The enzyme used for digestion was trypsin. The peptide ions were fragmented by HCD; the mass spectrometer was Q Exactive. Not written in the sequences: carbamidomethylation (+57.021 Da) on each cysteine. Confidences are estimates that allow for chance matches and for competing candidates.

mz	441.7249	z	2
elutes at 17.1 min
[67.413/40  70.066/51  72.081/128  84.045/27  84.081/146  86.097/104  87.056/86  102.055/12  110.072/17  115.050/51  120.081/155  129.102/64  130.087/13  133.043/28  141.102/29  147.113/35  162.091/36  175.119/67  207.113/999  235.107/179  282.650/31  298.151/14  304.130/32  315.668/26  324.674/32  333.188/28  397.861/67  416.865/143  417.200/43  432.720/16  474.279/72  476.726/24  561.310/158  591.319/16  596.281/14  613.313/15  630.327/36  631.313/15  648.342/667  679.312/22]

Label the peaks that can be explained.
| m/z | ion |
|---|---|
| 175.119 | y1 +R |
| 474.279 | y3 +GK[GG] |
| 561.310 | y4 +S |
| 648.342 | y5 +S |
| 324.674 | y5++ |
| 235.107 | b2 +SF |
| 630.327 | y5-H2O |
| 631.313 | y5-NH3 |
| 315.668 | y5-H2O++ |
| 304.130 | b3-H2O |
| 207.113 | a2 |
| 432.720 | precursor-H2O++ |
| 120.081 | immonium F |

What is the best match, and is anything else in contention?
SFSSGK[GG]R
ID confidence: 95%

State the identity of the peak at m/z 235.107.
m/z 235.107 is assigned as b2, that is, the first 2 residues (SF), charge 1+.

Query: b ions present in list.
b2.

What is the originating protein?
WD40 repeat-containing protein SMU1 (Smu1, Q3UKJ7), residues 434 to 440.

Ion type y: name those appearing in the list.
y1, y3, y4 and y5.